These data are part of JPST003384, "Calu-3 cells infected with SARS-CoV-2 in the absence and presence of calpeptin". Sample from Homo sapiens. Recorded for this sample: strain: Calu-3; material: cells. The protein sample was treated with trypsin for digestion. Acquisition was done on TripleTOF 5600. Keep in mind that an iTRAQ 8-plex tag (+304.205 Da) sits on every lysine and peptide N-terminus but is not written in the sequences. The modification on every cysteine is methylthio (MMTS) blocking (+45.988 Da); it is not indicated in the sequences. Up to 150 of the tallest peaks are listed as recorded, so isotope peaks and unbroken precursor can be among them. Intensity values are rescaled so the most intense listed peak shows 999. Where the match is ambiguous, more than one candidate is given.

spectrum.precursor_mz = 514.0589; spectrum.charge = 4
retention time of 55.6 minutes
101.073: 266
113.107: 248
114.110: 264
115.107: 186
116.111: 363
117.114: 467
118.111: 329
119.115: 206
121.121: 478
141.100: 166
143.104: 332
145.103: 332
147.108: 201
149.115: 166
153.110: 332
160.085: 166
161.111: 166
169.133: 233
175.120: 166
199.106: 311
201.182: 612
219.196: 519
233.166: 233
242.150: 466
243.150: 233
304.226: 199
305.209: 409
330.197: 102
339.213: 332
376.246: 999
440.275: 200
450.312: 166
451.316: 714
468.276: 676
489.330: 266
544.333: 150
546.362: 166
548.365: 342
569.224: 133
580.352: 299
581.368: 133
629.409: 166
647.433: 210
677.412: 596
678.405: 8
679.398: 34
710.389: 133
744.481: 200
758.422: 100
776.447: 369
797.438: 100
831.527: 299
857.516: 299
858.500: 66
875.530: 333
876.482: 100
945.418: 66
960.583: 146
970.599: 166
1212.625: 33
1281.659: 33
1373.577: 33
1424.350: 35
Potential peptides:
1) ALGTEVIQLFPEK - 99%
Modifications: only the fixed ones; Molecular formula: C81[13C]14H157N21[15N]2O26; Matched intensity: 47%; Bond coverage: 8 of 12; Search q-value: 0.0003; Source protein: Apoptosis-inducing factor 1, mitochondrial (AIFM1, O95831); Observed mass: 2052.206 Da
Fragment matches:
113.107 tag reporter
114.110 tag reporter
115.107 tag reporter
116.111 tag reporter
117.114 tag reporter
118.111 tag reporter
119.115 tag reporter
121.121 tag reporter
305.209 intact tag
339.213 y3^2+
376.246 b1
451.316 y1
489.330 b2
546.362 b3
580.352 y2
677.412 y3
758.422 b5-H2O
776.447 b5
857.516 b6-H2O
875.530 b6
970.599 b7-H2O